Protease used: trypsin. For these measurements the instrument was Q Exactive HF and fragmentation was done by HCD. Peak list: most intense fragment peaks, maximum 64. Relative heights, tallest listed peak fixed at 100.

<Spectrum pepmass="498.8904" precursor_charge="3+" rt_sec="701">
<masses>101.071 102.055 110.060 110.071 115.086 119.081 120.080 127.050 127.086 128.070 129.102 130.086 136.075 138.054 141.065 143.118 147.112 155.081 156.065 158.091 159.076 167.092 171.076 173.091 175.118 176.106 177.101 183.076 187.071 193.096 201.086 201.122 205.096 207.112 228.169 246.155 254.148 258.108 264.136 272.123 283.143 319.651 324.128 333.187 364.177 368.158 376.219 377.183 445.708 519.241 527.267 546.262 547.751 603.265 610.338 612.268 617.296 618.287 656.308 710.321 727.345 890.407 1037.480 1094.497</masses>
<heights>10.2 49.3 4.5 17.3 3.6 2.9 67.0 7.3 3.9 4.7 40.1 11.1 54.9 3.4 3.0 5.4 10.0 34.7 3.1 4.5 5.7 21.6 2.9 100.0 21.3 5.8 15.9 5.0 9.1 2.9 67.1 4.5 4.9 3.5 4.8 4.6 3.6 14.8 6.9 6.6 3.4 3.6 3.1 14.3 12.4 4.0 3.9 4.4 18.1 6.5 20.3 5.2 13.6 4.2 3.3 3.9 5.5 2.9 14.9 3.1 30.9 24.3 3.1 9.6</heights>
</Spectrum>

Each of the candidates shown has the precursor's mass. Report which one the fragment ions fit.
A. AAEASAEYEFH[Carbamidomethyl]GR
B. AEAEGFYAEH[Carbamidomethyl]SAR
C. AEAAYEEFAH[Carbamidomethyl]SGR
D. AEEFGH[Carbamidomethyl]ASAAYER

B fits best. The number of matched b and y ions is 3 for A, 17 for B, 4 for C and 2 for D.

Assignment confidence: 90%
Assignments: 102.055 [imm(E)], 110.071 [imm(H)], 120.080 [imm(F)], 136.075 [imm(Y)], 141.065 [int(SA-H2O)], 158.091 [y1-NH3], 159.076 [int(SA)], 173.091 [a2], 175.118 [y1], 177.101 [int(GF-CO)], 183.076 [b2-H2O], 187.071 [int(EG)], 201.086 [b2], 205.096 [int(GF)], 246.155 [y2], 258.108 [int(AEG)], 264.136 [y4++], 272.123 [b3], 319.651 [y5-H2O++], 324.128 [int(EH[Carbamidomethyl])], 333.187 [y3], 364.177 [y6++], 368.158 [int(GFY)], 445.708 [y7++], 519.241 [y8++], 527.267 [y4], 547.751 [y9++], 603.265 [y10-H2O++], 612.268 [y10++], 656.308 [y5], 710.321 [y6-NH3], 727.345 [y6], 890.407 [y7], 1037.480 [y8], 1094.497 [y9]